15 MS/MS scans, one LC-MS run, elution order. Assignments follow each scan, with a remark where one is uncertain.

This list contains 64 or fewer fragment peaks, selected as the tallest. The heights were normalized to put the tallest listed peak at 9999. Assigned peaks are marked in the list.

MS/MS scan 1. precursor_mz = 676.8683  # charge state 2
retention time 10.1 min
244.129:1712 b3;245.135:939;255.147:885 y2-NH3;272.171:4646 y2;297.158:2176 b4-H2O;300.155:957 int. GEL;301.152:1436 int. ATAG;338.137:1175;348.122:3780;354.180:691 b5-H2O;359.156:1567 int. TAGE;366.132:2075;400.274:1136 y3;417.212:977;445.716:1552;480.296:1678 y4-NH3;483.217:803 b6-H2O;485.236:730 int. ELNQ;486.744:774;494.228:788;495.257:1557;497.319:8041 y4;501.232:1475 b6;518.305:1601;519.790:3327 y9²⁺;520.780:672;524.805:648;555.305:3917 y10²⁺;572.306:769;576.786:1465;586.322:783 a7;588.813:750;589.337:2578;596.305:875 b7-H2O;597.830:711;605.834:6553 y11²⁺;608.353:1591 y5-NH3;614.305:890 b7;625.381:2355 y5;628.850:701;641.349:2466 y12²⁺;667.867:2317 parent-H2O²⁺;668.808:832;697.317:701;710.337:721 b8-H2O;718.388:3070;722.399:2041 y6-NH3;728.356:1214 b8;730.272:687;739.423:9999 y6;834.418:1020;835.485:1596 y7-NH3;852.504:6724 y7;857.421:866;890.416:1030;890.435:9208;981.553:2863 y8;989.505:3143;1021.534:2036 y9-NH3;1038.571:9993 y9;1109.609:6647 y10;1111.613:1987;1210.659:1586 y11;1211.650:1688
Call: AATAGELNQPKPR
Assignment confidence: very high
Precursor mass error: +0.9 ppm
Measured neutral mass: 1351.722 Da

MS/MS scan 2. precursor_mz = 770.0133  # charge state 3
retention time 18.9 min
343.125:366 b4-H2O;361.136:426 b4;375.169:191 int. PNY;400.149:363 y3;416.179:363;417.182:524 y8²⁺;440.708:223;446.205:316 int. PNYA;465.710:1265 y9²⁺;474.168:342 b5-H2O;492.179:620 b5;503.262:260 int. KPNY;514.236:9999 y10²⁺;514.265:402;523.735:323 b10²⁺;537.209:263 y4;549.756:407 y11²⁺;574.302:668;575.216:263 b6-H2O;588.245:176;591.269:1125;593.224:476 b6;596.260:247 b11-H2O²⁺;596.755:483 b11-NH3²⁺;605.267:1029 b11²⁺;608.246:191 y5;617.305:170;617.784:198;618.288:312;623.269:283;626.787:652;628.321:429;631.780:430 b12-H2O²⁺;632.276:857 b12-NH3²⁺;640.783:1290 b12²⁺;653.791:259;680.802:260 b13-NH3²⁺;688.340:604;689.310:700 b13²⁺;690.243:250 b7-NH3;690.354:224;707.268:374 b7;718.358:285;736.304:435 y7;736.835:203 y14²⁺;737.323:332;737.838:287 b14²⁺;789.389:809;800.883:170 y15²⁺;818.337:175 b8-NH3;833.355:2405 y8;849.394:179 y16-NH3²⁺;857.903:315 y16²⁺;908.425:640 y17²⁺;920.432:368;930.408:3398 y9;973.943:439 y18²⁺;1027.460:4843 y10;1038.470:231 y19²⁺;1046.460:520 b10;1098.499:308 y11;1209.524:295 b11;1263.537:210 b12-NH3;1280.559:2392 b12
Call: SGSQ(deam)MTNKPNYAPPPGAAHHDE at M+1
Assignment confidence: high
From protein: LIM zinc-binding domain-containing protein (BJG266_LOCUS4070, A0A813PR59)
Protein positions: 93-114
Measured neutral mass: 2307.018 Da (M+1 peak)

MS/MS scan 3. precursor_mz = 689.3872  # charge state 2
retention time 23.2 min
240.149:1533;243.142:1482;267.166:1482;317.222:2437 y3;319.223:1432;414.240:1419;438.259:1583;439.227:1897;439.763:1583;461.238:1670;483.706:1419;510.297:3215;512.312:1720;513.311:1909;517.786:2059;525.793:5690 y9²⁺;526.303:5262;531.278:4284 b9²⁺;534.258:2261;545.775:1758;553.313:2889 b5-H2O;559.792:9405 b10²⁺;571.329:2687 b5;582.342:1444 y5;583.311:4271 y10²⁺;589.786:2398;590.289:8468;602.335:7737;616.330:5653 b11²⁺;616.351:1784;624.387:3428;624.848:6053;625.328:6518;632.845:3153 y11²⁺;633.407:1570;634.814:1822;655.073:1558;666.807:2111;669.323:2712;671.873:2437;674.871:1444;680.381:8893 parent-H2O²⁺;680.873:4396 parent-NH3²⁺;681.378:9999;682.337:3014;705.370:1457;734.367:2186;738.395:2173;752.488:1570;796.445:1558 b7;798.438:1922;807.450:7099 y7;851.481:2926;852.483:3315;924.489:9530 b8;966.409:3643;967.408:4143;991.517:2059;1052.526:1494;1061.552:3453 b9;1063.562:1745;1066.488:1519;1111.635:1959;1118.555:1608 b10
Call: IVDSRPQQHGLK
Assignment confidence: very high
Precursor mass error: +5.4 ppm
Measured neutral mass: 1376.760 Da

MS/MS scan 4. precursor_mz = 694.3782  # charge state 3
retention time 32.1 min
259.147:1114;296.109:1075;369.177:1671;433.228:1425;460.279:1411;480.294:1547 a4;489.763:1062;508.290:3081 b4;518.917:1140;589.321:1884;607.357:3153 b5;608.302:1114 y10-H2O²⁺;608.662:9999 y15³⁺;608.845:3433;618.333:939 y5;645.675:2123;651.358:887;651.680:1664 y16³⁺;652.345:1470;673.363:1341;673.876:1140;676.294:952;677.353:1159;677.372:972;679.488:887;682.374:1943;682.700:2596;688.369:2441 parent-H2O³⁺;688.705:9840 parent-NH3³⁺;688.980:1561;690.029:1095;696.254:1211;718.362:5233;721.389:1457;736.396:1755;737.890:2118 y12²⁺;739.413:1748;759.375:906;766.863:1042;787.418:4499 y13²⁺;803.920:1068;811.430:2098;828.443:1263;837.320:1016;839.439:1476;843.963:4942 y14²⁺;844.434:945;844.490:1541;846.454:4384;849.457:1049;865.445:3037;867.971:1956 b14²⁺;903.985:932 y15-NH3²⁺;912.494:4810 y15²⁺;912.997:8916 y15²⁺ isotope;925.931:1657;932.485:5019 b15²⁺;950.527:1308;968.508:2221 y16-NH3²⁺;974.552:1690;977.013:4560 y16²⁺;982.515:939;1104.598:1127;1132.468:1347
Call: KEHIVIQFPEELRN(deam)EAK
Assignment confidence: high
Alternatives: KEHIVIQ(deam)FPEELRNEAK (very low)
Precursor mass error: +8.4 ppm
Measured neutral mass: 2080.113 Da

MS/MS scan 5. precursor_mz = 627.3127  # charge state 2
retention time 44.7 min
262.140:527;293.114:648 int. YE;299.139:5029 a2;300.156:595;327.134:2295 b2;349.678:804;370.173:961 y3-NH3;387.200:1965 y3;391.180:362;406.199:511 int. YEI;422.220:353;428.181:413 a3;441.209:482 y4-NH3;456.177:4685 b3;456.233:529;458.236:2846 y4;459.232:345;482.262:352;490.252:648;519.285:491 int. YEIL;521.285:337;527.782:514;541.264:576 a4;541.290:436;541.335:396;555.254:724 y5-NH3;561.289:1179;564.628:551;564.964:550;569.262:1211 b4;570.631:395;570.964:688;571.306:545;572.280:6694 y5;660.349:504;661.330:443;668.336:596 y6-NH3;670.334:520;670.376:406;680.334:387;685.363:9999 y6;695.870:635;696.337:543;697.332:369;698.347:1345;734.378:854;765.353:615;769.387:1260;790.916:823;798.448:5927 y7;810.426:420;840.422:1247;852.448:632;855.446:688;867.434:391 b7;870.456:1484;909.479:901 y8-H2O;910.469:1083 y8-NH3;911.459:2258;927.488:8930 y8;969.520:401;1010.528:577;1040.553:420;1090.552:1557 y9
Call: YYEILNAPDR
Assignment confidence: very high
Precursor mass error: +1.6 ppm
Measured neutral mass: 1252.611 Da

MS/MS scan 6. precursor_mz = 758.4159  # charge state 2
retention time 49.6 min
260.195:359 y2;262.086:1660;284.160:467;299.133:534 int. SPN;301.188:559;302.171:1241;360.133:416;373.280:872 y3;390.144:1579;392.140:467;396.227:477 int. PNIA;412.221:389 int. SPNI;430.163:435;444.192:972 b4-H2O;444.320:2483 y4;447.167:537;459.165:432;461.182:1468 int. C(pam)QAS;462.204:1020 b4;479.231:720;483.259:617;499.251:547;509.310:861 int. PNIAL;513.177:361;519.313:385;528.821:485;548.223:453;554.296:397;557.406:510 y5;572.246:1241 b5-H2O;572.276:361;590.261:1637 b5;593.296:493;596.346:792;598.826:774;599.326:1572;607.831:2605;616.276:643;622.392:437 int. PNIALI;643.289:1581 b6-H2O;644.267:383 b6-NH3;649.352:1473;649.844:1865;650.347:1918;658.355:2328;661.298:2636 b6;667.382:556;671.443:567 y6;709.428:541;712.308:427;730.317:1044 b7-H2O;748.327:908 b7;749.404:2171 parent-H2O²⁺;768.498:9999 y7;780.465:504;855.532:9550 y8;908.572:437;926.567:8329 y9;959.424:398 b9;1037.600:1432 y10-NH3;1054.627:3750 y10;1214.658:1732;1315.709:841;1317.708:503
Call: SVTC(pam)QASPNIALIK
Assignment confidence: moderate
Measured neutral mass: 1514.817 Da

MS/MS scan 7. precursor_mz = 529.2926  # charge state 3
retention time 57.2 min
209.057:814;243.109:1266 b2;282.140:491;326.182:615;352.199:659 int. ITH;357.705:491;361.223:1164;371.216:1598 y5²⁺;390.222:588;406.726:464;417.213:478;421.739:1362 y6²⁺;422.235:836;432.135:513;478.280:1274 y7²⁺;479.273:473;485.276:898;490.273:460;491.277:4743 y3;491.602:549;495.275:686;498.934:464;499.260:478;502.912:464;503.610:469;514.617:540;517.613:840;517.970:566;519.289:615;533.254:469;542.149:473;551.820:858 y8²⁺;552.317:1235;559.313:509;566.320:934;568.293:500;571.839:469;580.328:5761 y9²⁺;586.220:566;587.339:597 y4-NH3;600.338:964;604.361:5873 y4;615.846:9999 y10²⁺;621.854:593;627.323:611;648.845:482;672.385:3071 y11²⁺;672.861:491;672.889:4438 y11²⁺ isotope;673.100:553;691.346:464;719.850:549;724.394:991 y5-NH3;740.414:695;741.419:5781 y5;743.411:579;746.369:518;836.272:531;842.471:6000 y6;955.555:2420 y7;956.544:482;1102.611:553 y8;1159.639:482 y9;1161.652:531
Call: NQIAGFITHLMK(cam)R
Assignment confidence: moderate
Measured neutral mass: 1584.856 Da

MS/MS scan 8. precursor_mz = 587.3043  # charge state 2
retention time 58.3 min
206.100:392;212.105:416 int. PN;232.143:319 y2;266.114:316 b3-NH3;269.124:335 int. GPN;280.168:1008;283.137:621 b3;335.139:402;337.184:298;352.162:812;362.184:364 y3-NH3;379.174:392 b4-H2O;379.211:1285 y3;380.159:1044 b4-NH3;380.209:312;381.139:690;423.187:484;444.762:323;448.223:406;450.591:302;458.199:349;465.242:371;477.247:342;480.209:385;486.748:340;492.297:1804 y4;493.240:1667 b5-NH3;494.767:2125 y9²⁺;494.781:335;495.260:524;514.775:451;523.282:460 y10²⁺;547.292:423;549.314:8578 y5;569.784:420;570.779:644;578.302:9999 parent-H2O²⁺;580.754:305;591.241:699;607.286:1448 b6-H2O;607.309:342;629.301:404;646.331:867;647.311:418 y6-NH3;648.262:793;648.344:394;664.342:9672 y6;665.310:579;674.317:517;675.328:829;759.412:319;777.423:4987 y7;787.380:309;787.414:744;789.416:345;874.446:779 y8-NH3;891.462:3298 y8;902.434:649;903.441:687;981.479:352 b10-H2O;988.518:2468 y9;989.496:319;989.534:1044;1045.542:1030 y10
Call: QGPNLN(deam)GLFGR
Assignment confidence: very high
Precursor mass error: +0.2 ppm
From protein: Cytochrome c domain-containing protein (XAT740_LOCUS58705, A0A816GAB5)
Protein positions: 228-238
Measured neutral mass: 1172.594 Da

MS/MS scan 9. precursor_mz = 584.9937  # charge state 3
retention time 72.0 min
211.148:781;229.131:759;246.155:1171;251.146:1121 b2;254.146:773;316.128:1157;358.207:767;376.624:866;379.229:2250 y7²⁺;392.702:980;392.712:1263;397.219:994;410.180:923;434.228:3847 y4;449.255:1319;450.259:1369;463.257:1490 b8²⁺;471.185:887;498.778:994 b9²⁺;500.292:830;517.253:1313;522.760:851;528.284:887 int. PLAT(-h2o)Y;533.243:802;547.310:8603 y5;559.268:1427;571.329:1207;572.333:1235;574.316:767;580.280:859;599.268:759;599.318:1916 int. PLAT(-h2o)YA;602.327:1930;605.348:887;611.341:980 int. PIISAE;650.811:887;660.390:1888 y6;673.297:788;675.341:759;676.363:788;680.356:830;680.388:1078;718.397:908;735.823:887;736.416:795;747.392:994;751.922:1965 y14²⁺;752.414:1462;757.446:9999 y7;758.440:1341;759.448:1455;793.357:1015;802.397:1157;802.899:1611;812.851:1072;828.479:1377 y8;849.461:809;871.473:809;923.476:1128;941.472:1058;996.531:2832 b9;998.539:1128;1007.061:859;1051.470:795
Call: IHFPLAT(-h2o)YAPIISAEK
Assignment confidence: very low
Measured neutral mass: 1751.959 Da

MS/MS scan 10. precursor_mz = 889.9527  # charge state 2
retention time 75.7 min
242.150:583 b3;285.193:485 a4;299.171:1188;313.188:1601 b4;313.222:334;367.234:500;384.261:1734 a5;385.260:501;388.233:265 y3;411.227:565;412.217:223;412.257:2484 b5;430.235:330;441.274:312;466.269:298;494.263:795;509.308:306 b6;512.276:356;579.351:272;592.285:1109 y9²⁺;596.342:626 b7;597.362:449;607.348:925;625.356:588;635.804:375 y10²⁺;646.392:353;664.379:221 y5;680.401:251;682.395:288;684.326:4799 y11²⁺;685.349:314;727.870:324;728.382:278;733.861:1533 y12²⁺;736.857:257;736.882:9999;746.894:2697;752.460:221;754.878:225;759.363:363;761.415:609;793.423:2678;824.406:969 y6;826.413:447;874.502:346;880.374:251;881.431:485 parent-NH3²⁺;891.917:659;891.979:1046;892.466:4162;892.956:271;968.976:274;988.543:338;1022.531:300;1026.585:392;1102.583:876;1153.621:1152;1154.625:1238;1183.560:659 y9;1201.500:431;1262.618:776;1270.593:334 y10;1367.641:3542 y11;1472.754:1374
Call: AIGAVPSPFDC(cam)YLVNR
Assignment confidence: very high
Precursor mass error: +4.9 ppm
Measured neutral mass: 1777.891 Da

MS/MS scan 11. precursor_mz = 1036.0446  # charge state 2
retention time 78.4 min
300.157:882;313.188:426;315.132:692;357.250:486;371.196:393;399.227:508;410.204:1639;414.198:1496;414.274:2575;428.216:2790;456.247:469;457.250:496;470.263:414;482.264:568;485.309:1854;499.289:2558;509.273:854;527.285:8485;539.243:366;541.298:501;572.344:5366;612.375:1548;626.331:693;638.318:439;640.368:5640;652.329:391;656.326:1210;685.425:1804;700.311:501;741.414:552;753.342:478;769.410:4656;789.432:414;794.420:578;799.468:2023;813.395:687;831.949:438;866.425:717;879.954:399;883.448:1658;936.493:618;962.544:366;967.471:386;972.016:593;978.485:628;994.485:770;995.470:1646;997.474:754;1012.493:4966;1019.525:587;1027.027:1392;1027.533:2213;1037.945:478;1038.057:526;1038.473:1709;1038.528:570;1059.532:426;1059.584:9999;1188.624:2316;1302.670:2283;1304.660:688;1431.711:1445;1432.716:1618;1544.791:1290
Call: no peptide assigned
Measured neutral mass: 2070.075 Da

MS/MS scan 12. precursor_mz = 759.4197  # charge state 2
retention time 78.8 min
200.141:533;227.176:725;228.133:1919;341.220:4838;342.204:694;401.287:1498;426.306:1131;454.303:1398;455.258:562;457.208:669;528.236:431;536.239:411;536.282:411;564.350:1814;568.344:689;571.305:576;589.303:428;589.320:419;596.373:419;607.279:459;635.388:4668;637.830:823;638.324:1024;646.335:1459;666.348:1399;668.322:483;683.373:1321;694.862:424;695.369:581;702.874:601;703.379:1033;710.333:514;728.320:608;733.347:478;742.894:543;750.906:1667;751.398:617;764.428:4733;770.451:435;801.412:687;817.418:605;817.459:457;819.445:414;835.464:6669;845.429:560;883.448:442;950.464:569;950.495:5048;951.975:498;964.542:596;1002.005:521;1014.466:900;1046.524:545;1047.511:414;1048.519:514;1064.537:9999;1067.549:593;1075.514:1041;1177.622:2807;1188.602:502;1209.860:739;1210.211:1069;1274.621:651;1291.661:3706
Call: unassigned
Measured neutral mass: 1516.825 Da

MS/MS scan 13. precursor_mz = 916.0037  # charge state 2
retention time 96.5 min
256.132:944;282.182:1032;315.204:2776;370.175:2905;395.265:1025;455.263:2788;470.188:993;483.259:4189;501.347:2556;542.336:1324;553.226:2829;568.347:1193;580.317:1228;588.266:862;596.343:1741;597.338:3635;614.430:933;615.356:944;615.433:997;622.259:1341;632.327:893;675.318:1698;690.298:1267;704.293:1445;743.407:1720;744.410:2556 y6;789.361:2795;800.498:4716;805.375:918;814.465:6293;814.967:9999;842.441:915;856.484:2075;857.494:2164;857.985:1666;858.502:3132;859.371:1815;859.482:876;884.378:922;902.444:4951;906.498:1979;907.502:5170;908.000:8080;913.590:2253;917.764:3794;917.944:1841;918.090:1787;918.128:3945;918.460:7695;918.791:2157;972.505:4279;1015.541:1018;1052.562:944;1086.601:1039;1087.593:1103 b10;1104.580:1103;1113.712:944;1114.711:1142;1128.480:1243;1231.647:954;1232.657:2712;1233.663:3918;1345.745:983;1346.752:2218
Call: ALSASMKRIENDQLVR
Assignment confidence: very low
Alternatives: KELLN(deam)FNNKLDGTVPK (very low)
Measured neutral mass: 1829.993 Da

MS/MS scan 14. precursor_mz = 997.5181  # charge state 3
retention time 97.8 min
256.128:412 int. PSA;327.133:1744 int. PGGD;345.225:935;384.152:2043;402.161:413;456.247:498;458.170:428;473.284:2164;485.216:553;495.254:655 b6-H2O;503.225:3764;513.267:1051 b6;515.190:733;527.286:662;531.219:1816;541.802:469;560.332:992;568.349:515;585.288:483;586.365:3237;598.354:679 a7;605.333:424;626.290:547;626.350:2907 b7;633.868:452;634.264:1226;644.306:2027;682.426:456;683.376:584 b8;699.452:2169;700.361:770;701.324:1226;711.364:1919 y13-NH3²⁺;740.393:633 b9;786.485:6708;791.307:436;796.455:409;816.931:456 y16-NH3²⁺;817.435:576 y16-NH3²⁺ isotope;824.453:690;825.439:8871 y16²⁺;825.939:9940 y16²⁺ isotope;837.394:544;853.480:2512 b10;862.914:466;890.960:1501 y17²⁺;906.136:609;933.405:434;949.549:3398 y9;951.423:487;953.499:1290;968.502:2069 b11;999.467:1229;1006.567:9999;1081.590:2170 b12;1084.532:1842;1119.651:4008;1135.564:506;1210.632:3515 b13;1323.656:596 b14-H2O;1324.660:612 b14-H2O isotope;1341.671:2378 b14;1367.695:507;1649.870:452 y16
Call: TGVPSALGGLDIEMPGGDNFLGFSLVQ(deam)AVK
Assignment confidence: very low
Measured neutral mass: 2989.532 Da

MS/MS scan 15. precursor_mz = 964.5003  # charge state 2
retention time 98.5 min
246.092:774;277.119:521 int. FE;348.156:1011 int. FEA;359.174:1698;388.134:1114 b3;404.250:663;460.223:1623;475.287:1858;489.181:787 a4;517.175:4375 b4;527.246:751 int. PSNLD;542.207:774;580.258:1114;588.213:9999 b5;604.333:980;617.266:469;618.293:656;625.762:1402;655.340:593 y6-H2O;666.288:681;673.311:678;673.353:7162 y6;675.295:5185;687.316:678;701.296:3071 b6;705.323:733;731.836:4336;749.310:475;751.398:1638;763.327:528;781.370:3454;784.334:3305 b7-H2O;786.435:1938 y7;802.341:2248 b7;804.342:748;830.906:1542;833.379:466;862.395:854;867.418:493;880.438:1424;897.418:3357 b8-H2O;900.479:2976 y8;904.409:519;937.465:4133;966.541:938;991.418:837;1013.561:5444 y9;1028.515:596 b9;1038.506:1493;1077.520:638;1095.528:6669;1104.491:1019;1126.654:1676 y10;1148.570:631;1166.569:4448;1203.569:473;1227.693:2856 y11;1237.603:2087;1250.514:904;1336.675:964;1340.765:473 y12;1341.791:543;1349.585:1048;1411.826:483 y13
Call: C(pyrocam)PFEAITIINLPSNLDK
Assignment confidence: moderate
Measured neutral mass: 1926.986 Da

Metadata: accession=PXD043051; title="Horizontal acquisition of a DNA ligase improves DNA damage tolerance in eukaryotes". Sample: Adineta vaga. Conditions of this sample: material: whole animal soluble protein extract. Digestion enzyme: trypsin. Analysis was carried out on timsTOF Pro.